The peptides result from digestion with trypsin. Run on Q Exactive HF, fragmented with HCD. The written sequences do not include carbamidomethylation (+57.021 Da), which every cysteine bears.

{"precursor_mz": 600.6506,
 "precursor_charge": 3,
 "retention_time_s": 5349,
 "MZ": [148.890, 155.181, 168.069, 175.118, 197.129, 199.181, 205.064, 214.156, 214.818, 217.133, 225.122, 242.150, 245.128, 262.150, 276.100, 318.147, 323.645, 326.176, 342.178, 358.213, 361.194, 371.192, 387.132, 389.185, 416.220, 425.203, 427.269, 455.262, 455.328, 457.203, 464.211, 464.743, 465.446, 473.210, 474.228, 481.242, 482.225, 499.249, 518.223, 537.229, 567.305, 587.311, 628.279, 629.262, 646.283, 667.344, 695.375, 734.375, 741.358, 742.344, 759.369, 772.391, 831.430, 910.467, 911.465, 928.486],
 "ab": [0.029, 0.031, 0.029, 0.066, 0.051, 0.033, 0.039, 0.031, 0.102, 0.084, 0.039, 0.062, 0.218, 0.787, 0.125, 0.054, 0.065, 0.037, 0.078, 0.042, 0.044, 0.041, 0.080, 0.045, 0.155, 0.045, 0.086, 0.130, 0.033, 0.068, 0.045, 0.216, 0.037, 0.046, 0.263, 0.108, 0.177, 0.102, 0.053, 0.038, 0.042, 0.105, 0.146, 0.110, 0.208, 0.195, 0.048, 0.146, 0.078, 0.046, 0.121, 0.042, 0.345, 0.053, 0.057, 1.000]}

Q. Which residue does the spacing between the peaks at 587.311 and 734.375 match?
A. With a residue mass of 147.068, phenylalanine (F) matches the gap of 147.064.

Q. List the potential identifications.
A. {"QLEAGM(+15.99)LIPPFIPDSR": "confident, 99%"}

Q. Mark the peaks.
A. {"y_8": 928.486, "y_2": 262.150, "y_7": 831.430, "y_4": 474.228, "internal PF": 245.128, "y_8++": 464.743, "b_6": 646.283, "internal PPFIPD": 667.344, "b_5-NH3": 482.225, "y_7++": 416.220, "y_6": 734.375, "b_6-H2O": 628.279, "internal IPPF": 455.262, "internal AGM(+15.99)": 276.100, "b_7": 759.369, "b_6-NH3": 629.262, "b_5-H2O": 481.242, "y_5": 587.311, "b_5": 499.249, "internal PF-CO": 217.133, "internal PPF": 342.178, "b_7-H2O": 741.358, "y_4-NH3": 457.203, "y_1": 175.118, "b_2": 242.150, "y_8-NH3": 911.465, "internal GM(+15.99)L": 318.147, "y_8-H2O": 910.467, "b_7-NH3": 742.344, "internal AGM(+15.99)L": 389.185, "b_4-NH3": 425.203, "internal PFI": 358.213, "b_3": 371.192, "internal GM(+15.99)": 205.064, "b_2-NH3": 225.122, "a_2": 214.156}